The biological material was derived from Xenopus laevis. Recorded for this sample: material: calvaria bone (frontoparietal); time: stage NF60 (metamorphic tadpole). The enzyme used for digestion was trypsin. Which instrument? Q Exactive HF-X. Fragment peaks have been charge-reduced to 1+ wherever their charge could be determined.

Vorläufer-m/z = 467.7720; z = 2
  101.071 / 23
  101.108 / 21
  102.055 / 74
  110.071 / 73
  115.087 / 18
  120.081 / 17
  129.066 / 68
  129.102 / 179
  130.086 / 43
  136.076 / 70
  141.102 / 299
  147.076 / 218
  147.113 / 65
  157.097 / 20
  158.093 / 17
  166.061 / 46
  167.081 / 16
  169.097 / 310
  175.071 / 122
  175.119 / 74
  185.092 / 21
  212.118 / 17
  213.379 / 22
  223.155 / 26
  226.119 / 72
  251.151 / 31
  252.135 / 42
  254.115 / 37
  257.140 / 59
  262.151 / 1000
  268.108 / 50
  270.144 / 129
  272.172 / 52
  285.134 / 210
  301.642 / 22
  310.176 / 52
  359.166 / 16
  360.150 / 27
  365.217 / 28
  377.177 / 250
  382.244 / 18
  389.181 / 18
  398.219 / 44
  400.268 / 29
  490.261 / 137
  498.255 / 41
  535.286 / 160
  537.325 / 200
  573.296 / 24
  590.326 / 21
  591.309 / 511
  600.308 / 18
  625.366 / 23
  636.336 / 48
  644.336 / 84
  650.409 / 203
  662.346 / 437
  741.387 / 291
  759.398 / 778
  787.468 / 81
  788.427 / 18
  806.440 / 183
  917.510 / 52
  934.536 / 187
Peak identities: Imm-K at 101.108, Imm-H at 110.071, Imm-F at 120.081, y1-NH3 at 158.093, y1 at 175.119, a2 at 257.140, y2 at 272.172, b2 at 285.134, b3 at 398.219, y3 at 400.268, y4 at 537.325, y5 at 650.409, y6 at 787.468, precursor at 934.536
Best candidate: FHIHKPR
Posterior probability: 0.99
Competing matches: none found
Modified residues: none
Calculated mass: 933.5297 Da
Bonds covered: 6 of 6
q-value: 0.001
Source protein: Fetuin-B (fetub.L, A0A1L8GA27)
Protein positions: 121-127
Neutral mass: 933.529 Da
Peptide ends: one end was not made by the enzyme